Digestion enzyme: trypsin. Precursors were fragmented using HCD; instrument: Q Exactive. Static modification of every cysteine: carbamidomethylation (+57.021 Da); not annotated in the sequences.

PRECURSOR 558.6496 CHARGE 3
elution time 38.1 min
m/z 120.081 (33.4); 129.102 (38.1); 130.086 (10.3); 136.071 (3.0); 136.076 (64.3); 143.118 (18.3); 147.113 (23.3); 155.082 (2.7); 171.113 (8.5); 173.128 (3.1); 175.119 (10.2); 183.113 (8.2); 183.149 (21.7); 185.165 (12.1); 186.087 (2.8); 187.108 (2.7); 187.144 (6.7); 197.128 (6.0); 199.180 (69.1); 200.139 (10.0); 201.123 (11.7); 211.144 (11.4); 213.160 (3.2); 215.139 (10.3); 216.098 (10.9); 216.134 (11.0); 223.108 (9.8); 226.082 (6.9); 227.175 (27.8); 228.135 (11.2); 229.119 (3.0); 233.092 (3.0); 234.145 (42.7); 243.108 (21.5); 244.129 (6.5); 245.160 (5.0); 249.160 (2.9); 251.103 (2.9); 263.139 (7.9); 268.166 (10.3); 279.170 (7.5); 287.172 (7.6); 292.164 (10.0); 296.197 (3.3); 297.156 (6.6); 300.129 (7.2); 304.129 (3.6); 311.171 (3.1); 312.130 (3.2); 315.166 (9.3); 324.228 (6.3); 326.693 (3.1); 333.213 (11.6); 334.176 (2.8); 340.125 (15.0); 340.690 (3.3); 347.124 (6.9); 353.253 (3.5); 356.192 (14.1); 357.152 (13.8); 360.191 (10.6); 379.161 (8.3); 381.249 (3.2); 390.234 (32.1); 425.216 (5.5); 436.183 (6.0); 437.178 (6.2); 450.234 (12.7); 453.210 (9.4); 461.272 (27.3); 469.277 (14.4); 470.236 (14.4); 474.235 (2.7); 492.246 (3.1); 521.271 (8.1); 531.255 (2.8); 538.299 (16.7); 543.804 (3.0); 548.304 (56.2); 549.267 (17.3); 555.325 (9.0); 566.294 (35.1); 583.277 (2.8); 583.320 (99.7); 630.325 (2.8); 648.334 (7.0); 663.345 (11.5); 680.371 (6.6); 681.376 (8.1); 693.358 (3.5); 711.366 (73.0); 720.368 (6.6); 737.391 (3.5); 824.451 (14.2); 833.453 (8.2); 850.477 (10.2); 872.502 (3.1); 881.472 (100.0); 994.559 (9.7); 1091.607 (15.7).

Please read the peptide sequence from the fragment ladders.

Since the precursor at m/z 558.6496 has charge 3+, its neutral mass is 1672.927 Da.

Here is the y series, read from the C-terminus and starting from water plus a proton (19.018):
y1 147.113: +128.095 = K
y2 234.145: +87.032 = S
y3 333.213: +99.068 = V
y4 390.234: +57.021 = G
y5 461.272: +71.038 = A
y6 548.304: +87.032 = S
y7 711.366: +163.062 = Y
y8 824.451: +113.085 = L/I
y9 881.472: +57.021 = G
y10 994.559: +113.087 = L/I
y11 1091.607: +97.048 = P
Intact peptide (MH+) less the final y ion: 582.33 = unidentified residues

b fragments, read from the N-terminus, starting with one proton (1.007):
b2 227.175: +226.168 = perhaps L/I + L/I
b? 469.277: +242.102 = perhaps N + Q (order unknown)
b? 583.320: +114.043 = N
b? 680.371: +97.051 = P
b? 850.477: +170.106 = perhaps A + V, or G + L/I (order unknown)

Result: [226.168][242.102]NPLGLYSAGVSK, incomplete where a mass is shown. L is written for L/I.

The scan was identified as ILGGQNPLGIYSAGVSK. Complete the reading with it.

226.168: IL, 226.168 by calculation
242.102: GGQ, 242.102 by calculation
The peptide's calculated mass is 1672.915 Da.

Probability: 99%
Assigned peaks: 147.11 [y1], 234.15 [y2], 333.21 [y3], 390.23 [y4], 461.27 [y5], 548.30 [y6], 711.37 [y7], 824.45 [y8], 881.47 [y9], 994.56 [y10], 1091.61 [y11], 227.18 [b2], 469.28 [b5], 583.32 [b6], 680.37 [b7], 850.48 [b9], 129.10 [y1-H2O], 130.09 [y1-NH3], 216.13 [y2-H2O], 187.11 [y4-NH3++], 693.36 [y7-H2O], 566.29 [b6-NH3], 663.35 [b7-NH3], 833.45 [b9-NH3], 199.18 [a2], 555.33 [a6], 143.12 [internal LG-CO], 171.11 [internal LG], 183.15 [internal PL-CO], 186.09 [internal GQ], 211.14 [internal PL], 216.10 [internal SAG], 223.11 [internal YS-CO], 228.14 [internal LGG], 233.09 [internal YS-H2O], 243.11 [internal QN], 244.13 [internal GVS], 251.10 [internal YS], 268.17 [internal PLG], 300.13 [internal GQN], 315.17 [internal SAGV], 334.18 [internal GIY], 356.19 [internal LGGQ], 357.15 [internal GGQN], 379.16 [internal YSAG], 381.25 [internal PLGI], 136.08 [Imm-Y]